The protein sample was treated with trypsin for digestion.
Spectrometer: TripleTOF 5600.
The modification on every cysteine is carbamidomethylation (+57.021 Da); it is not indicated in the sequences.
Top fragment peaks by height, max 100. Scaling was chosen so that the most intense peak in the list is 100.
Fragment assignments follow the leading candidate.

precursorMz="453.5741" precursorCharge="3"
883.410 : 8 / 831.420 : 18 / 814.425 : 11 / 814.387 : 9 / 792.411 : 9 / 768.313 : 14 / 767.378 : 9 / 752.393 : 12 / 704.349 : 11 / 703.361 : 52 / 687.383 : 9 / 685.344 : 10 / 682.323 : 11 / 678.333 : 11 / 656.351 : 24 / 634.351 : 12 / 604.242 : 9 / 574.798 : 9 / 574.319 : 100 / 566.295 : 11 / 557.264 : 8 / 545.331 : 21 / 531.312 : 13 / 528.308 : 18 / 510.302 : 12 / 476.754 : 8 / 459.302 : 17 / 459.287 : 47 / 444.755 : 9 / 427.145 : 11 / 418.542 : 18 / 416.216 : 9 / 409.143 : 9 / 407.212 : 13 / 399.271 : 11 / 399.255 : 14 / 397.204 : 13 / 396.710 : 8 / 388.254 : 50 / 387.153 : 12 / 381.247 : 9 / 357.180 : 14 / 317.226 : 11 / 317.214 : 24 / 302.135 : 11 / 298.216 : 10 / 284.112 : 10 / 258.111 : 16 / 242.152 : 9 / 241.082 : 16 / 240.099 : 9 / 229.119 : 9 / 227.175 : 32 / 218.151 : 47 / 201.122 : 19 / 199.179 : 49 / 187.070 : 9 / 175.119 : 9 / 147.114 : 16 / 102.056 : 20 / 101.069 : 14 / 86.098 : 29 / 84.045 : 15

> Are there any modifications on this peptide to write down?
No, none.

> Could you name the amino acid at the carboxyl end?
The residue is lysine (K).

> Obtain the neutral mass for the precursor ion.
In daltons, 1357.700, from (m/z − 1.00728) × 3.

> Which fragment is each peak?
84.045 is immonium E-18; 86.098 is immonium L/I; 102.056 is immonium E; 147.114 is y1; 187.070 is DA internal; 199.179 is a2; 201.122 is y2-17; 218.151 is y2; 227.175 is b2; 298.216 is b3; 302.135 is ATE internal; 317.214 is y3; 381.247 is b4-18; 387.153 is EQE internal; 388.254 is y4; 399.255 is b4; 407.212 is y8-18(2+); 416.216 is y8(2+); 459.287 is y5; 510.302 is b5-18; 528.308 is b5; 574.319 is y6; 656.351 is b6; 685.344 is y7-18; 703.361 is y7; 767.378 is b7-18; 814.387 is y8-17; 831.420 is y8; 883.410 is b8-17

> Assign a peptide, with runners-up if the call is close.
{"LLATEQEDAAVAK": 0.99}

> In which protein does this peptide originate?
Ribosome-binding protein 1 (RRBP1, Q9P2E9), residues 708 to 720.

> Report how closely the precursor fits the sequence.
Since the calculated m/z is 453.5769, the error works out to -6.2 ppm.

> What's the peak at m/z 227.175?
Peak m/z 227.175 -> b2: the first 2 residues (LL), charge 1+.

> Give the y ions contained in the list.
y1, y2, y3, y4, y5, y6, y7 and y8.